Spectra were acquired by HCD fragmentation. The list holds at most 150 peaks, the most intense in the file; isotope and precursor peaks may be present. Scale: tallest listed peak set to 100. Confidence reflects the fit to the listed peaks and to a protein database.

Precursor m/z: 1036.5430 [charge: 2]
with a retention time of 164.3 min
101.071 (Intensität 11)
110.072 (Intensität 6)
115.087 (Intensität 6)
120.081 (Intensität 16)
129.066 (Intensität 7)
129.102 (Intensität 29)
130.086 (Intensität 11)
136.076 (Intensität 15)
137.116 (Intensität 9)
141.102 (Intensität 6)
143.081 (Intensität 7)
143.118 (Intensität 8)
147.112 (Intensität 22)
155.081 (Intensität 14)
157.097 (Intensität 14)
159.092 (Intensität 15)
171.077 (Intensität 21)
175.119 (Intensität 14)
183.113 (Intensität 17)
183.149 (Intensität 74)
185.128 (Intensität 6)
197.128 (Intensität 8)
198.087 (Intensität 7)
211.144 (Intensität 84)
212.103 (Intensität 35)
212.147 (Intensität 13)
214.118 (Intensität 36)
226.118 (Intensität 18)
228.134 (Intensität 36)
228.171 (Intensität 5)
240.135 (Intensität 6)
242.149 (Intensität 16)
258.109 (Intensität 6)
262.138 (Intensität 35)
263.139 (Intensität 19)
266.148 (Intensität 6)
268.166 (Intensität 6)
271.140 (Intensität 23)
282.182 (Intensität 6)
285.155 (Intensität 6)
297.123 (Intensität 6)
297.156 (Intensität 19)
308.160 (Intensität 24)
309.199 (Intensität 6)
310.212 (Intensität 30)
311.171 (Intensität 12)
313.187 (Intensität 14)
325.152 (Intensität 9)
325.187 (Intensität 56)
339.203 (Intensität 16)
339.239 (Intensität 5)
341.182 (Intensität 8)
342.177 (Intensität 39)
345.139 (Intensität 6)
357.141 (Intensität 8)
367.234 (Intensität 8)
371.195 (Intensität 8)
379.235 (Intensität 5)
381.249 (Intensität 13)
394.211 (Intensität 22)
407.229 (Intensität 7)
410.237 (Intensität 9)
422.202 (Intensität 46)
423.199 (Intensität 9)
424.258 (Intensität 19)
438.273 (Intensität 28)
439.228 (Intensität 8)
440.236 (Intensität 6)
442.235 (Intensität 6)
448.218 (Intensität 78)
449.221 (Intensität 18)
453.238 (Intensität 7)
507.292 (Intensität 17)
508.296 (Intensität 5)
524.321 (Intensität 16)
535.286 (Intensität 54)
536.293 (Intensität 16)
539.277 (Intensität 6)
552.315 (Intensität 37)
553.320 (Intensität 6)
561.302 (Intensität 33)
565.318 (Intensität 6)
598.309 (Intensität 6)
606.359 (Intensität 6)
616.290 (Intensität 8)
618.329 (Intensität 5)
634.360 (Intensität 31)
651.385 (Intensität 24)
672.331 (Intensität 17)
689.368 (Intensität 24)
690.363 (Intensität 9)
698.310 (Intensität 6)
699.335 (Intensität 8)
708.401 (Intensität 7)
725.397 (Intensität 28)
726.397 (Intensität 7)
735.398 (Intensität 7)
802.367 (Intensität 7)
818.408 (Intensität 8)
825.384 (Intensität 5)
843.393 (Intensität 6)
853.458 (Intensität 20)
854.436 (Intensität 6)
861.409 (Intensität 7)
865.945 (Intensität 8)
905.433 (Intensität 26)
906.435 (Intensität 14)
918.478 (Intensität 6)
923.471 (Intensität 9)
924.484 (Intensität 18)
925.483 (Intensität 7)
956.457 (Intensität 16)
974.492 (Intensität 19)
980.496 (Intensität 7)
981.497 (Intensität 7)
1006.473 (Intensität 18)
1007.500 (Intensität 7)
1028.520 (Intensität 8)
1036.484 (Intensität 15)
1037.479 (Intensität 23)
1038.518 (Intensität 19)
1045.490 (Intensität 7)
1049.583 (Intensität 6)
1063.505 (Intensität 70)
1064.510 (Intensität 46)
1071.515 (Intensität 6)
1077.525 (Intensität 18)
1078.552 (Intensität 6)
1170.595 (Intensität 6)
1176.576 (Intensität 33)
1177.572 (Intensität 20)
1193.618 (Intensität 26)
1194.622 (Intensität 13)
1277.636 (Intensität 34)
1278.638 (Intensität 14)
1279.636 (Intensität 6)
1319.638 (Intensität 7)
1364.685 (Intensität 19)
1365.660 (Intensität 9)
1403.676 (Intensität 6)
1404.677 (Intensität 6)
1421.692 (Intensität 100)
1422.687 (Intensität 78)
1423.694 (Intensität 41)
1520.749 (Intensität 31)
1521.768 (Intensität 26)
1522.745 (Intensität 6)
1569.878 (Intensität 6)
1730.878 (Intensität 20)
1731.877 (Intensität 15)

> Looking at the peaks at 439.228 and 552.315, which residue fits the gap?
Between the peaks lies a gap of 113.087, matching leucine or isoleucine (L/I), for which the residue mass is 113.084.

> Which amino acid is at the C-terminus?
Lysine, symbol K.

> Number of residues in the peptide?
20 residues.

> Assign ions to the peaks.
  101.07 a2
  129.07 b2
  129.10 y1-H2O
  130.09 y1-NH3
  147.11 y1
  157.10 internal GV
  159.09 imm W
  183.15 internal PL-CO
  211.14 internal PL
  212.10 internal NP
  212.15 internal PL isotope
  214.12 internal VN
  228.13 b3
  242.15 internal QI
  258.11 internal EQ
  262.14 y2
  271.14 internal GVN
  310.21 internal PLV
  311.17 internal VNP
  325.15 b4-NH3
  325.19 internal NPL
  342.18 b4
  345.14 internal SEQ
  367.23 internal PLVG
  422.20 b5-NH3
  424.26 internal VNPL
  439.23 b5
  448.22 y3
  449.22 y3 isotope
  524.32 a6
  535.29 b6-NH3
  536.29 b6-NH3 isotope
  552.32 b6
  553.32 b6 isotope
  561.30 y4
  634.36 b7-NH3
  651.39 b7
  672.33 y5-NH3
  689.37 y5
  708.40 b8
  818.41 y6
  865.95 y16++
  905.43 y7
  906.44 y7 isotope
  1006.47 y8
  1045.49 y9-H2O
  1063.51 y9
  1064.51 y9 isotope
  1176.58 y10
  1177.57 y10 isotope
  1277.64 y11
  1278.64 y11 isotope
  1279.64 y11 2nd isotope
  1364.69 y12
  1403.68 y13-H2O
  1404.68 y13-NH3
  1421.69 y13
  1422.69 y13 isotope
  1423.69 y13 2nd isotope
  1520.75 y14
  1730.88 y16
  1731.88 y16 isotope

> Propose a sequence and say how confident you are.
AGVNPLVGSTLGTSEQIWDK - 0.99

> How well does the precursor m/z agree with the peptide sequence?
theoretical_mz=1036.5366; error=+6.2 ppm.

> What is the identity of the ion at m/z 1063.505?
m/z 1063.505 = y9; the last 9 residues (GTSEQIWDK), charge 1+.

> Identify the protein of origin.
Dehydrogenase/reductase SDR family member 2, mitochondrial (DHRS2, Q13268), residues 121 to 140.